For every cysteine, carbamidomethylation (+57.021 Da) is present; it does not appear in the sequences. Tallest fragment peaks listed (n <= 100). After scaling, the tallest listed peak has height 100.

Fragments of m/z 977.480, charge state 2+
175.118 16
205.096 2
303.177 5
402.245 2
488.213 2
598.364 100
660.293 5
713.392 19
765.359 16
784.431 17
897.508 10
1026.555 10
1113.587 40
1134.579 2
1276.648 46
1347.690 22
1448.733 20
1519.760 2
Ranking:
- GFETATAYSELADPVVQR (confidence 99%)
Mods: none; Theoretical neutral mass: 1952.9480 Da; Share of listed intensity explained: 95%; Backbone bonds with an ion: 14 of 17; Precursor neutral mass: 1952.945 Da
Assigned peaks: 175.118 is y1 | 205.096 is b2 | 303.177 is y2 | 402.245 is y3 | 488.213 is b5-H2O | 598.364 is y5 | 660.293 is b7-H2O | 713.392 is y6 | 784.431 is y7 | 897.508 is y8 | 1026.555 is y9 | 1113.587 is y10 | 1276.648 is y11 | 1347.690 is y12 | 1448.733 is y13 | 1519.760 is y14

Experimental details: The sample: organism: Homo sapiens; material: dental calculus (ancient). The peptides result from digestion with trypsin. Spectra from Q Exactive HF.